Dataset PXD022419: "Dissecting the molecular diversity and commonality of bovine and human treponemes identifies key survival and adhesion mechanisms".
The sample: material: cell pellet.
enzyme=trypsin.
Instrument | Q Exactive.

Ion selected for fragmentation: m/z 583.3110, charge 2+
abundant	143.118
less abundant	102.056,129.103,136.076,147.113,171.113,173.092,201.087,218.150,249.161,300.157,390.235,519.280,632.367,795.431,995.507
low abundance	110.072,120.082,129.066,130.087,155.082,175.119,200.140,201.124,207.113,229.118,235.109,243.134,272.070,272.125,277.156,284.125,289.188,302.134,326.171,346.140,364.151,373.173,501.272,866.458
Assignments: {"y1": 147.11, "y2": 218.15, "y3": 289.19, "y4": 390.24, "y5": 519.28, "y6": 632.37, "y7": 795.43, "y8": 866.46, "y9": 995.51, "b2": 171.11, "b3": 300.16, "y1-H2O": 129.10, "y1-NH3": 130.09, "y2-H2O": 200.14, "y2-NH3": 201.12, "y5-H2O": 501.27, "a2": 143.12, "internal-TA-H2O": 155.08, "internal-TA": 173.09, "internal-EA": 201.09, "internal-AY-CO": 207.11, "internal-VE": 229.12, "internal-AY": 235.11, "internal-IE": 243.13, "internal-YI-CO": 249.16, "internal-YI": 277.16, "internal-ETA-H2O": 284.13, "internal-ETA": 302.13, "internal-EAY-H2O": 346.14, "internal-EAY": 364.15, "internal-ETAA": 373.17, "imm(E)": 102.06, "imm(Y)": 136.08}
Sequence: AVEAYIETAAK [0.99]
Mods: none; Monoisotopic mass: 1164.6027 Da; Matched intensity: 93%; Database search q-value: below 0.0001; Precursor neutral mass: 1164.607 Da